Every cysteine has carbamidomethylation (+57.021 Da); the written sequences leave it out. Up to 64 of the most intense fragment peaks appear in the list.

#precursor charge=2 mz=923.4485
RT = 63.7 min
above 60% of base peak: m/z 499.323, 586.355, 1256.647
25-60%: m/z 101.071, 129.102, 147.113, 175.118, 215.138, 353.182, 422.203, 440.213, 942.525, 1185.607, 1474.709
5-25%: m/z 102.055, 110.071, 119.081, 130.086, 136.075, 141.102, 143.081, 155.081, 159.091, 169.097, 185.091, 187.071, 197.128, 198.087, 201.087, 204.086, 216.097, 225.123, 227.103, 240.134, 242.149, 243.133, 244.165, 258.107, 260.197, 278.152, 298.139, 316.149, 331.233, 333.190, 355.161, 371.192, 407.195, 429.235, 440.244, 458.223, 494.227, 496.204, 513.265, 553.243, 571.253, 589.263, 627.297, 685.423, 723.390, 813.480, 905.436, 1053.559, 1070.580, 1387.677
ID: ELQSMADQEQVSPAAIK at M+1
Certainty: 90%
Modifications: none | Molecular formula: C77H129N21O29S | Monoisotopic mass: 1843.8986 Da | From protein: Pyrroline-5-carboxylate reductase 1, mitochondrial (PYCR1, P32322) | Protein's organism: Homo sapiens | Precursor neutral mass: 1844.882 Da (M+1 peak)
Fragment matches:
- 147.113: y1
- 260.197: y2
- 331.233: y3
- 499.323: y5
- 586.355: y6
- 685.423: y7
- 813.480: y8
- 942.525: y9
- 1070.580: y10
- 1185.607: y11
- 1256.647: y12
- 1387.677: y13
- 1474.709: y14
- 243.133: b2
- 371.192: b3
- 458.223: b4
- 589.263: b5
- 129.102: y1-18
- 130.086: y1-17
- 1053.559: y10-17
- 225.123: b2-18
- 353.182: b3-18
- 440.213: b4-18
- 571.253: b5-18
- 102.055: a1
- 215.138: a2
- 141.102: int. PA-28
- 143.081: int. AA
- 169.097: int. PA
- 185.091: int. SP
- 187.071: int. AD
- 198.087: int. QS-18
- 216.097: int. QS
- 240.134: int. PAA
- 242.149: int. LQ
- 258.107: int. QE
- 101.071: Q immonium

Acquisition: The origin of the sample is Homo sapiens. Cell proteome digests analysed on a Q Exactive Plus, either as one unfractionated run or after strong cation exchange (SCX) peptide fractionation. Proteolysis was carried out with trypsin. Ions fragmented via HCD.